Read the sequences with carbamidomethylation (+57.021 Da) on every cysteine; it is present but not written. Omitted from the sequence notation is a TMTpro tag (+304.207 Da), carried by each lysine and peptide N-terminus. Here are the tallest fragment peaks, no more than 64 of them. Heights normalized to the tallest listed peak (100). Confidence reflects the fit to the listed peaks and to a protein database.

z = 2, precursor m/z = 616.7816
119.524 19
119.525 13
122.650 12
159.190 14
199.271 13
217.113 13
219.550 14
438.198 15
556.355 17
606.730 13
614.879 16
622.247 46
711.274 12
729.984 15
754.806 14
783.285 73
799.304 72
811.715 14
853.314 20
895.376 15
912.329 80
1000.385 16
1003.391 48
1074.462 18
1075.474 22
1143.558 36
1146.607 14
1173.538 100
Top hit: EACDDYR, probable
PTMs: only the fixed ones; Molecular formula: C44[13C]7H78N12[15N]2O19S; Calculated monoisotopic mass: 1231.5464 Da; Share of listed intensity explained: 28%; Bonds covered: 3 of 6; From protein: Matrix Gla protein (MGP, P08493); Protein's organism: Homo sapiens; Residues whose order the peaks leave open: A2-D5
Assignments: 438.198 -> z3+H | 783.285 -> z6 | 799.304 -> y6 | 895.376 -> b5 | 1074.462 -> c6-H | 1075.474 -> c6

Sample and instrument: The sample was taken from Homo sapiens. enzyme=trypsin. Tandem mass spectra were obtained on Orbitrap Ascend by means of EThcD fragmentation.